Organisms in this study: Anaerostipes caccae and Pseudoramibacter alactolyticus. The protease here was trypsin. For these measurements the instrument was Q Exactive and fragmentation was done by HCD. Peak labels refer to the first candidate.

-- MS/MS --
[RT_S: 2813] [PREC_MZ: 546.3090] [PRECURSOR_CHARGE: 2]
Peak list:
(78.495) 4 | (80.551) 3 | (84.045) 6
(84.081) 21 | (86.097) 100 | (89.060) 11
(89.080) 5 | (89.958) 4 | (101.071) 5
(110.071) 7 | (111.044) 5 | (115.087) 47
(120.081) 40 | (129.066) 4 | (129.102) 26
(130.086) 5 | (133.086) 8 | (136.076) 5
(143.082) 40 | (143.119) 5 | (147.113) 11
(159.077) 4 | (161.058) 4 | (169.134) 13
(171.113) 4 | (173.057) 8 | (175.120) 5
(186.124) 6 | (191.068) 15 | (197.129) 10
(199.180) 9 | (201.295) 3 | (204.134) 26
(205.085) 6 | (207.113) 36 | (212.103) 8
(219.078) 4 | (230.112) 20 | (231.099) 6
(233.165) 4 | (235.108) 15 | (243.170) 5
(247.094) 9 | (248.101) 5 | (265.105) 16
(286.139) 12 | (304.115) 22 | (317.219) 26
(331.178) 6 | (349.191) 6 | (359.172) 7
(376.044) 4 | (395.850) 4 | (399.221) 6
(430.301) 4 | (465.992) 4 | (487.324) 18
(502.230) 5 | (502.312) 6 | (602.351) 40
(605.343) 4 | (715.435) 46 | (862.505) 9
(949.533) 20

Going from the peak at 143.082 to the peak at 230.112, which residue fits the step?
The difference is 87.030, which corresponds to serine (S), residue mass 87.032.

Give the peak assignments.
m/z 84.081: imm K-NH3
m/z 86.097: imm L/I
m/z 115.087: a2
m/z 120.081: imm F
m/z 129.102: y1-H2O
m/z 130.086: y1-NH3
m/z 143.082: b2
m/z 143.119: internal-GI-CO
m/z 147.113: y1
m/z 159.077: internal-AS
m/z 171.113: internal-GI
m/z 173.057: internal-N[Deamidated]G
m/z 186.124: y2-H2O
m/z 204.134: y2
m/z 207.113: internal-SF-CO
m/z 212.103: b3-H2O
m/z 230.112: b3
m/z 235.108: internal-SF
m/z 286.139: internal-IN[Deamidated]G
m/z 317.219: y3
m/z 359.172: b4-H2O
m/z 399.221: internal-IN[Deamidated]GI
m/z 430.301: y4
m/z 487.324: y5
m/z 602.351: y6
m/z 715.435: y7
m/z 862.505: y8
m/z 949.533: y9

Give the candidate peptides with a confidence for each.
AASFIN[Deamidated]GILGK - 99%

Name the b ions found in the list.
b2 and b3.